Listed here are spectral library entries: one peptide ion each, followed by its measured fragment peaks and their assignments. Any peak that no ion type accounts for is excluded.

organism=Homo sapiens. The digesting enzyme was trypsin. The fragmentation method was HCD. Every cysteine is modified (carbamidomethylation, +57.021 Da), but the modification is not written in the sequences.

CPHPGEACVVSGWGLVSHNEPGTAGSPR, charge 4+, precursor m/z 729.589
110.071	17	imm(H)
133.042	37	a1+
159.091	56	imm(W)
272.170	14	y2+
371.694	14	y8++
388.158	14	int SGWG
395.146	13	b3+
416.223	22	y4+
455.169	50	b8++
487.262	17	y5+
504.702	29	b9++
561.766	18	y11++
605.280	23	y12++
645.329	15	y7+
654.815	16	y13++
739.868	66	y15++
742.381	99	y8+
749.298	30	b7+
832.906	29	y16++
861.417	54	y17++
871.426	20	y9+
896.425	16	y18-NH3++
904.932	100	y18++
909.328	53	b8+
954.465	35	y19++
985.465	38	y10+
1008.399	51	b9+
1107.464	13	b10+
1122.522	23	y11+
1209.556	58	y12+
1308.625	14	y13+
Probability correct: 99%

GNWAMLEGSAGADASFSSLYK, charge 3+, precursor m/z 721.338
120.081	19	imm(F)
129.066	12	int AG
129.103	12	y1-H2O+
130.087	10	y1-NH3+
147.113	15	y1+
159.077	12	int SA
159.092	88	imm(W)
172.072	15	b2+
187.072	12	int EG
217.137	14	int ML-CO
243.134	12	int LE
244.093	13	int GAD
245.132	10	int ML
258.126	10	int WA
310.177	42	y2+
315.131	15	int AGAD
358.152	39	b3+
412.162	30	b4-NH3+
423.261	12	y3+
429.189	26	b4+
510.294	26	y4+
543.202	21	b5-NH3+
560.227	15	b5+
597.326	47	y5+
656.287	26	b6-NH3+
673.317	11	b6+
744.395	64	y6+
785.328	13	b7-NH3+
831.426	100	y7+
902.464	56	y8+
1017.491	78	y9+
1088.528	21	y10+
1145.550	57	y11+
1216.591	15	y12+
1360.645	13	y14+
Probability correct: 99%